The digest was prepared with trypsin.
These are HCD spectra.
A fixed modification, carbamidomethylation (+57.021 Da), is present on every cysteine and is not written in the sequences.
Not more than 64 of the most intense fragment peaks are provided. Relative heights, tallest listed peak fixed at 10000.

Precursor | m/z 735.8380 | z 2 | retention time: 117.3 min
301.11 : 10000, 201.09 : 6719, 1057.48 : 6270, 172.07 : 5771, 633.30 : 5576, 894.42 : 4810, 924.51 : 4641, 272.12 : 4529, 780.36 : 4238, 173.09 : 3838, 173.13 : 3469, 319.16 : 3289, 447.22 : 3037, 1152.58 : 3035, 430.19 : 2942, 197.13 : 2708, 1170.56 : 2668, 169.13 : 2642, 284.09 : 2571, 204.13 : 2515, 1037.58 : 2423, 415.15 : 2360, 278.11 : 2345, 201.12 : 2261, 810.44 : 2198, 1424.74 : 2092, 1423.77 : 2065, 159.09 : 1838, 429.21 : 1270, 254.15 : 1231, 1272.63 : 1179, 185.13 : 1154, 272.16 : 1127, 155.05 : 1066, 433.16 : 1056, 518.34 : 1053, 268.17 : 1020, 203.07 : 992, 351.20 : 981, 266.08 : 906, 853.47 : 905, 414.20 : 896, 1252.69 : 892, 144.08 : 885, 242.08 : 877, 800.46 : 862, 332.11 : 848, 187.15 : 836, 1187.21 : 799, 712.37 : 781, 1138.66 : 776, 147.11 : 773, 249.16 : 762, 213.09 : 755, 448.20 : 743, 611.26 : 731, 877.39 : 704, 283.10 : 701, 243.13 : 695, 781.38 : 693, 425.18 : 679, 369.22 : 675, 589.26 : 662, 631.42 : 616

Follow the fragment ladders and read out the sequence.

The precursor ion at m/z 735.8380 carries charge 2+, so its neutral mass is 1469.661 Da.

y series, C-terminal residue first, counted from water plus a proton (19.018):
y1 147.11: +128.09 = K
y2 204.13: +57.02 = G
y3 319.16: +115.03 = D
y4 447.22: +128.06 = Q
y5 633.30: +186.08 = W
y6 780.36: +147.06 = F
y8 1057.48: +277.12 = a gap that fits N + Y (order open)
y9 1170.56: +113.08 = L/I
From the final y ion to the full peptide (MH+): 300.11 = a gap that fits H + Y, or N + W (order open)

Reading the b ions from the N-terminus, with a proton (1.007) as the start:
b2 172.07: +171.06 = a gap that fits G + N (order open)
b3 301.11: +129.04 = E
b4 414.20: +113.09 = L/I

Reading, N- to C-terminus: {171.06}EL{277.12}FWQDGK (unresolved stretches are given as masses). Any L could be I.

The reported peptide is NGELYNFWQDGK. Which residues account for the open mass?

171.06: NG, 171.064 by calculation
277.12: YN, 277.106 by calculation
Whole peptide: calculated 1469.658 Da, measured 1469.661.

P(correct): 0.99
Labelled peaks: 147.11: y1, 204.13: y2, 319.16: y3, 447.22: y4, 633.30: y5, 780.36: y6, 1057.48: y8, 1170.56: y9, 172.07: b2, 301.11: b3, 414.20: b4, 429.21: y4-H2O, 430.19: y4-NH3, 877.39: y7-NH3, 155.05: b2-NH3, 283.10: b3-H2O, 284.09: b3-NH3, 144.08: a2, 243.13: int. EL, 278.11: int. YN, 425.18: int. YNF, 611.26: int. YNFW, 159.09: imm(W)